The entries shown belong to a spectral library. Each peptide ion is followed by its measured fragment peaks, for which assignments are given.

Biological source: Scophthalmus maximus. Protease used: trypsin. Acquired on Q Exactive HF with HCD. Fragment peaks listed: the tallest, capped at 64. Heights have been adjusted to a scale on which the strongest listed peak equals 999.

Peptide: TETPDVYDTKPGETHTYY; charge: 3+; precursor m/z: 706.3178
110.07 128 Imm-H
120.08 79
129.10 400
136.08 228 Imm-Y
140.07 72
147.11 124
168.07 90
185.09 138
203.10 693 a2
213.09 242 b2-H2O
225.97 78
231.10 999 b2
234.14 140
265.12 71 int(TY)
276.16 74
312.16 231 int(PDV)
314.14 83 b3-H2O
332.15 182 b3
345.15 99 y2
413.20 124 int(TPDV)
452.24 88
453.73 84
455.20 62
464.19 71
475.22 91 int(PDVY)
484.21 87 y8++
492.69 66
521.20 182
590.25 190
595.94 141 y15+++
596.27 183 y15+++ isotope
606.26 69
609.28 177
624.29 80 b11++
625.28 91 b6-H2O
642.27 66
700.33 77
700.65 80 prec-NH3+++
721.34 120
722.36 112
737.83 75 y12++
738.33 98 y12++ isotope
772.36 86
786.36 70
787.36 104 y13++
842.44 93
844.88 172 y14++
884.39 81 y15-H2O++
893.41 343 y15++
903.46 158
906.46 125
907.48 66
935.43 86 y16-NH3++
943.93 167 y16++
949.41 100 y8-H2O
963.48 108
967.41 454 y8
1091.56 80
1095.50 79 y9
1196.56 97 y10
1311.62 108
1474.65 102 y12
1475.62 93
1476.67 78
How sure: 99%

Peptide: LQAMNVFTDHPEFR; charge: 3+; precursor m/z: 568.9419
110.07 365 Imm-H
113.07 218
114.62 153
119.93 133
120.08 659 Imm-F
127.09 234
129.10 303
130.09 215
131.12 732
133.04 167
136.08 345
143.12 293
147.11 225
158.09 180 y1-NH3
161.07 263
173.13 198
175.09 152 int(AM-CO)
175.12 351 y1
176.28 132
186.12 356
201.12 218
203.08 170 int(AM)
225.12 299 b2-NH3
225.97 310
242.15 819 b2
274.16 413
317.13 244 int(AMN)
322.19 263 y2
354.96 149
416.20 169 int(AMNV)
421.21 151
517.31 203
524.75 333 y8++
525.25 552
548.28 631 y4
574.28 315 y9++
589.34 229
631.30 470 y10++
646.34 306
665.85 260
685.34 778 y5
696.82 349 y11++
697.31 163
732.34 969 y12++
787.41 196
787.86 405 y13-NH3++
795.92 267
800.38 237 y6
834.44 430
860.48 183
901.42 354 y7
1048.47 999 y8
1168.10 167
How sure: 99%

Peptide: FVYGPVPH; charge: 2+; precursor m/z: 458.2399
110.07 95 Imm-H
120.08 874 Imm-F
120.09 30
127.09 342 int(GP-CO)
129.10 185
130.09 75
136.08 376 Imm-Y
141.10 30
143.12 77
147.11 152
155.08 40 int(GP)
155.12 71
156.08 96 y1
169.10 29
169.13 48 int(PV-CO)
173.13 35
175.12 91
183.11 41
183.15 45
197.13 41 int(PV)
199.18 60
200.14 834
211.15 35
215.14 38
219.15 815 a2
219.18 32
225.13 80 y4++
225.97 47
226.16 75
228.13 319
233.13 28
233.16 31
235.12 235 y2-H2O
247.14 203 b2
249.16 34
253.13 999 y2
254.13 52
260.20 52
261.16 29
266.15 30
318.14 35 int(YGP)
357.25 296
389.22 80
417.21 43 int(VYGP)
428.29 63
435.77 63
448.78 46
449.26 86 y4
449.77 50
506.27 154 y5
525.34 351
533.32 45
549.32 40
572.79 34
638.36 32
662.41 123
669.34 342 y6
688.40 454
691.36 40
700.43 29
701.42 34
705.42 47
761.48 62
768.41 36
How sure: 99%